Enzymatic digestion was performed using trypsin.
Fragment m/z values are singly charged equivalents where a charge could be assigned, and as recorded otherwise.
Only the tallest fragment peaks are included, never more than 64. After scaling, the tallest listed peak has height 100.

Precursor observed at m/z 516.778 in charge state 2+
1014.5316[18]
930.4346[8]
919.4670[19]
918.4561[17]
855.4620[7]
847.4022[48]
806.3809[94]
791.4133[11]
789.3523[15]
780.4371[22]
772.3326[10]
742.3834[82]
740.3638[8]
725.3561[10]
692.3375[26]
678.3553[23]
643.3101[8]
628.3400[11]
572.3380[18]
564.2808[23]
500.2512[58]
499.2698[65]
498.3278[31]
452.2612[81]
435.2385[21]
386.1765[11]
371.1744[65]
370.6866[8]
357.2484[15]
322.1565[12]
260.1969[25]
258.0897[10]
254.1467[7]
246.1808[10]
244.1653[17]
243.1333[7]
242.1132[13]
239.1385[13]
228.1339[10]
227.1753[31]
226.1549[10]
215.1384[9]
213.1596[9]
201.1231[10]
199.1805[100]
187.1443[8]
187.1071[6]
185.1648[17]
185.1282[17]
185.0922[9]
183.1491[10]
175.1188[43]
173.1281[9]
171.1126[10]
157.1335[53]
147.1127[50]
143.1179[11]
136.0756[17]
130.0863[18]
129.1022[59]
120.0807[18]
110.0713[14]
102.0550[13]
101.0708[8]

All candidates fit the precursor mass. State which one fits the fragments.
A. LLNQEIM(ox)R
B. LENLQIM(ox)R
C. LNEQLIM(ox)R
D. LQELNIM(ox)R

Answer: A

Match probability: 0.99
Ions assigned: 101.0708 Imm-Q, 102.0550 Imm-E, 175.1188 y1+, 199.1805 a2+, 227.1753 b2+, 322.1565 y2+, 435.2385 y3+, 564.2808 y4+, 628.3400 y5-CH4SO+, 692.3375 y5+, 742.3834 y6-CH4SO+, 789.3523 y6-NH3+, 806.3809 y6+, 855.4620 y7-CH4SO+, 919.4670 y7+